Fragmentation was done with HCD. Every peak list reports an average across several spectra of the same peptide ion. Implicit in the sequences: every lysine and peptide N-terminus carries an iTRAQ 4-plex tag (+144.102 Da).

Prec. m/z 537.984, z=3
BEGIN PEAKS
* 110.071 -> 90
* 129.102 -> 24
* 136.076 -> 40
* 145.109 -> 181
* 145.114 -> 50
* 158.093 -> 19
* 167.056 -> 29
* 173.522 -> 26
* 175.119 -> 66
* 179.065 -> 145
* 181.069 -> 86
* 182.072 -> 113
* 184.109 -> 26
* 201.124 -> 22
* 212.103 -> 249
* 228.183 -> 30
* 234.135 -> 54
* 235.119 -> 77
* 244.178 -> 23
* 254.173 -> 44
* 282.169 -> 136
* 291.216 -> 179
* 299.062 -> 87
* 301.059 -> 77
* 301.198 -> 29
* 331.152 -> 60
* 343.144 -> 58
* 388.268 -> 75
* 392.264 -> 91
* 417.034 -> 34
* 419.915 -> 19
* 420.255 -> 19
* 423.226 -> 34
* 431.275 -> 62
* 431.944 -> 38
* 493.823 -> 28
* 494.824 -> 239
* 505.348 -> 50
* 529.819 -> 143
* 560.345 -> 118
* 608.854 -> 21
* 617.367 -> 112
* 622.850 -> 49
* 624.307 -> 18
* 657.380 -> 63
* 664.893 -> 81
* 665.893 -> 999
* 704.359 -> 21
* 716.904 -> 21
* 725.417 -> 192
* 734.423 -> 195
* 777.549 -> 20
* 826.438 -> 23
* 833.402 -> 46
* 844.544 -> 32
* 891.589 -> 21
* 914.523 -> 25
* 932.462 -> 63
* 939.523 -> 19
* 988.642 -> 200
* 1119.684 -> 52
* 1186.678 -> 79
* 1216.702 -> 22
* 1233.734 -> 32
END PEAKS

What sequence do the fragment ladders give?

Neutral mass 1610.930 Da (precursor m/z 537.984, 3+).

Take water plus a proton (19.018) as the start and read the y series from the C-terminus:
y1 291.216: +272.198 = K(+144.10)
y2 392.264: +101.048 = T
y3 505.348: +113.084 = L/I
y4 777.549: +272.201 = K(+144.10)
y5 891.589: +114.040 = N
y6 988.642: +97.053 = P
y7 1119.684: +131.042 = M
y8 1233.734: +114.050 = N
Delta mass, final y ion to intact peptide (MH+): 378.20 = a gap consistent with A + Y, or F + S, or H + P, after taking off the terminal +144.10

In the b series, reading runs from the N-terminus and begins at a proton (1.007):
b1 282.169: +281.162 = H with the terminal +144.10
b 624.307: +342.138 = an unresolved gap

Joining the ladders at b 282.169 and y 1233.734: 97.04 = P

The spectrum matches HPNMPNKLTK, whose calculated mass is 1610.929 Da. Caveat: nothing in these steps tells L from I.

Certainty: 0.99
Peak labels:
  110.071 imm(H)
  145.109 tag ion
  184.109 internal PN-CO
  212.103 internal PN
  254.173 a1
  282.169 b1
  291.216 y1
  343.144 internal PNM
  392.264 y2
  494.824 y6++
  505.348 y3
  560.345 y7++
  608.854 y8-NH3++
  617.367 y8++
  624.307 b4
  657.380 y9-NH3++
  665.893 y9++
  777.549 y4
  826.438 internal PNMPNK
  891.589 y5
  988.642 y6
  1119.684 y7
  1216.702 y8-NH3
  1233.734 y8